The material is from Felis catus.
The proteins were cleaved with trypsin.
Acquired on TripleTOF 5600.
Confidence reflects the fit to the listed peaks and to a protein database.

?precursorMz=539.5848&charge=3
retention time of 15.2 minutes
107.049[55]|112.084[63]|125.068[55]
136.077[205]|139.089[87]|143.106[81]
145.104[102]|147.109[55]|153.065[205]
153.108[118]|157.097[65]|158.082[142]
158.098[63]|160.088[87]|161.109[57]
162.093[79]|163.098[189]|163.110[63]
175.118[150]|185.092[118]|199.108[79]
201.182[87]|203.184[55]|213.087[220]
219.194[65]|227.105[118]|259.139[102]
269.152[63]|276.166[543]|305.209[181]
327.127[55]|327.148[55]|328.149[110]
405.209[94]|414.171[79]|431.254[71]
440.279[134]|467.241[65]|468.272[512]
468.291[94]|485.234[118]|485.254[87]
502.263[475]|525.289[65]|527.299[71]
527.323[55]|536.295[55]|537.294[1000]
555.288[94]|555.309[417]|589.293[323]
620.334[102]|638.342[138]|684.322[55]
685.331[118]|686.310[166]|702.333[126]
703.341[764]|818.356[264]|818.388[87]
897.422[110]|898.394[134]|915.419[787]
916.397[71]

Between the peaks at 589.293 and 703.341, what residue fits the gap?
The separation is 114.048, consistent with asparagine (N) at residue mass 114.043.

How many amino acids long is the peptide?
Peptide length = 11 residues.

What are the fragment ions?
175.118 is y1 +R | 276.166 is y2 +T | 405.209 is y3 +E | 502.263 is y4 +P | 589.293 is y5 +S | 703.341 is y6 +N | 818.356 is y7 +D | 915.419 is y8 +P | 468.272 is b1 +[iTRAQ8plex]-Y | 555.309 is b2 +S | 702.333 is b3 +M[Oxidation] | 259.139 is y2-NH3 | 485.234 is y4-NH3 | 685.331 is y6-H2O | 686.310 is y6-NH3 | 897.422 is y8-H2O | 898.394 is y8-NH3 | 537.294 is b2-H2O | 638.342 is b3-CH4SO | 684.322 is b3-H2O | 440.279 is a1 | 527.323 is a2 | 157.097 is internal-SP-CO | 185.092 is internal-SP | 213.087 is internal-PD | 328.149 is internal-PET | 136.077 is imm Y

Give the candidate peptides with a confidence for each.
[iTRAQ8plex]-YSM[Oxidation]PDNSPETR, firm

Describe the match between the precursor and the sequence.
The calculated m/z is 539.5891, so the error is -8.0 ppm.

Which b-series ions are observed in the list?
b1, b2 and b3.

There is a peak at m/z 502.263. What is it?
The identity of the m/z 502.263 peak is y4: the last 4 residues (PETR), charge 1+.

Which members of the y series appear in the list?
y1, y2, y3, y4, y5, y6, y7 and y8.